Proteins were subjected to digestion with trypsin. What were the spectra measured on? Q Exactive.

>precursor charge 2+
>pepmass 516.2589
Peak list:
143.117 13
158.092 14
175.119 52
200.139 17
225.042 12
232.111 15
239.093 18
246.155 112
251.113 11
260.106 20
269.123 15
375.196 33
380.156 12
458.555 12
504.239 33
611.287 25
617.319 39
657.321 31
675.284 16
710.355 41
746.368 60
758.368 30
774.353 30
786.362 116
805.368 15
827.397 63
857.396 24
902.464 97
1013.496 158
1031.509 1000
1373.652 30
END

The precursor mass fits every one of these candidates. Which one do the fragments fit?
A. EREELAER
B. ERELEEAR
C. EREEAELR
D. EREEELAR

B, ERELEEAR. b and y ions with a match: 7 for A, 10 for B, 5 for C and 7 for D.

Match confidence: high, 99%
Peak annotations: 158.092 -> y1-NH3, 175.119 -> y1, 246.155 -> y2, 269.123 -> b2-NH3, 375.196 -> y3, 504.239 -> y4, 617.319 -> y5, 657.321 -> b5, 746.368 -> y6, 758.368 -> a6, 786.362 -> b6, 857.396 -> b7, 902.464 -> y7, 1031.509 -> p